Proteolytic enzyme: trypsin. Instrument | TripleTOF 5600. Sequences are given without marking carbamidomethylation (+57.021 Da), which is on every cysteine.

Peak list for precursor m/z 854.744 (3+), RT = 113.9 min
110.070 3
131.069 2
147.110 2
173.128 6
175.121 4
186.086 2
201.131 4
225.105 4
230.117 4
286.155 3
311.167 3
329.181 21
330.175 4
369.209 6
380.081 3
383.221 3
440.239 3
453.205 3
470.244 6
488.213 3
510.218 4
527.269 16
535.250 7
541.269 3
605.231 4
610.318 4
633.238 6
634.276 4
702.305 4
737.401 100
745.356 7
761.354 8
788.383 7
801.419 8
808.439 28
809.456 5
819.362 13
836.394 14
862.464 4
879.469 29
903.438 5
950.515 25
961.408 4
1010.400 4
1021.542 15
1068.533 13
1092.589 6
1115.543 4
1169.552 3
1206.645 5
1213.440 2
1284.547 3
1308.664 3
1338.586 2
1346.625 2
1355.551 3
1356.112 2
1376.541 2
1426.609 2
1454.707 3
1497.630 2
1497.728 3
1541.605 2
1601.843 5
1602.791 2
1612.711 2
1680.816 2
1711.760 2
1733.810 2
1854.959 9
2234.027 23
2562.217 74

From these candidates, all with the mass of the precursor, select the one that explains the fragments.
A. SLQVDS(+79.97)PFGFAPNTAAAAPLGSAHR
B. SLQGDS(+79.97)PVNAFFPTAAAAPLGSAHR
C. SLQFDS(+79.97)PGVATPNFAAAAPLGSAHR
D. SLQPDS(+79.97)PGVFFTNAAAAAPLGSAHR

D, that is, SLQPDS(+79.97)PGVFFTNAAAAAPLGSAHR.

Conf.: 0.99
What each peak is: 175.121 [y1], 383.221 [y3], 470.244 [y4], 527.269 [y5], 737.401 [y7], 369.209 [y7(2+)], 808.439 [y8], 879.469 [y9], 440.239 [y9(2+)], 950.515 [y10], 1021.542 [y11], 1092.589 [y12], 1206.645 [y13], 1601.843 [y16], 801.419 [y16(2+)], 1854.959 [y19], 2234.027 [y22], 745.356 [y22(3+)], 329.181 [b3], 541.269 [b5], 961.408 [b9], 1612.711 [b15], 862.464 [y9-NH3], 1068.533 [y22-H3PO4(2+)], 311.167 [b3-H2O], 1338.586 [b12-H2O], 173.128 [a2], 2562.217 [p], 186.086 [internal NA], 110.070 [H immonium]